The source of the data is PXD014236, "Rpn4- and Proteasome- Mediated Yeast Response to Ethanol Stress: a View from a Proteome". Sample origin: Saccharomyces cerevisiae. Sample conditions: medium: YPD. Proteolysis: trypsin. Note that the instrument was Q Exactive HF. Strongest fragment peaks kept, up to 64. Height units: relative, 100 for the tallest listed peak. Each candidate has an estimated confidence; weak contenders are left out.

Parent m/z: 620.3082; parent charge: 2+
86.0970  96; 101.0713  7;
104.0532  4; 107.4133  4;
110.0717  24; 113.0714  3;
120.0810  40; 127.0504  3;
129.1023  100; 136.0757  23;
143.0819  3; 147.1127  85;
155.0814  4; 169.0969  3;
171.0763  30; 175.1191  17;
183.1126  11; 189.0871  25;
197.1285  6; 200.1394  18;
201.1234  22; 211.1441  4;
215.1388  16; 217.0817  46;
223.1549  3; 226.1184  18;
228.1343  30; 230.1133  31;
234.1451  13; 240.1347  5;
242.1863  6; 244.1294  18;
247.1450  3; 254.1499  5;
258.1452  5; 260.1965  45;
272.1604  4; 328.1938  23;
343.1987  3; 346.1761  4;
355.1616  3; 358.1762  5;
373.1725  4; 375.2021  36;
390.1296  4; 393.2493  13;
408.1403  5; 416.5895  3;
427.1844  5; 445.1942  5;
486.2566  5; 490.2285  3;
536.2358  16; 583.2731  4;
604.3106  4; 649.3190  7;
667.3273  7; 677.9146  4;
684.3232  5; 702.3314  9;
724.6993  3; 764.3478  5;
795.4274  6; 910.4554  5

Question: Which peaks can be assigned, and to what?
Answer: y1 = 147.11; y2 = 260.20; y5 = 667.33; y6 = 795.43; y7 = 910.46; b2 = 217.08; b4 = 445.19; b6 = 702.33; y1-H2O = 129.10; y2-H2O = 242.19; y5-H2O = 649.32; b4-H2O = 427.18; b6-H2O = 684.32; a2 = 189.09; internal-DKE-H2O = 355.16; internal-DKE = 373.17; internal-EYD-H2O = 390.13; internal-EYD = 408.14; internal-LDKE = 486.26; internal-DKEY = 536.24; Imm-L/I = 86.10; Imm-Y = 136.08

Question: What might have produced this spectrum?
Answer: TDLDKEYDIK
Est. probability: 0.99

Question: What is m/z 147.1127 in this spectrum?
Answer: mz=147.1127; ion=y1; description=the last residue (K), charge 1+